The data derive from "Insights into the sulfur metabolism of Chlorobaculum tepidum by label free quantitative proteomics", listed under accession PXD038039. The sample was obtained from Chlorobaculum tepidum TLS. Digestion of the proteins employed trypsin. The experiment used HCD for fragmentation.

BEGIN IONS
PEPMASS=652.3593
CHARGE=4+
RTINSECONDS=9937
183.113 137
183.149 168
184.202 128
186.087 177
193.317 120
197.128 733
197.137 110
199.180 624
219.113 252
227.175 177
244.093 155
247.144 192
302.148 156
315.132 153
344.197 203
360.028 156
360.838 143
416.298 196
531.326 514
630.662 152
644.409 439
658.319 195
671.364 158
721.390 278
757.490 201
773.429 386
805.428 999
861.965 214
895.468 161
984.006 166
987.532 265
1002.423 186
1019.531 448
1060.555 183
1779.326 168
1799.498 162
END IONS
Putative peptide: LLPVFANELPAHQGM[+15.9949]QSLIDKIR - probable
Elemental formula: C117H192N32O33S | Theoretical neutral mass: 2605.4050 Da | Precursor mass error: +1.2 ppm | Cleavages seen: 8 of 22 | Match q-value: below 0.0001 | Protein match: Sulfur oxidation protein SoxB (soxB, Q8KDM5) | Location: 392-414 | Measured neutral mass: 2605.408 Da
Identified fragments: 805.428 = y14²⁺; 199.180 = a2; 531.326 = y4; 644.409 = y5; 773.429 = y14-CH4SO²⁺; 721.390 = y12²⁺; 861.965 = y15²⁺; 344.197 = internal PVF; 757.490 = y6; 416.298 = y3; 658.319 = internal PVFANE; 227.175 = b2; 315.132 = internal ANE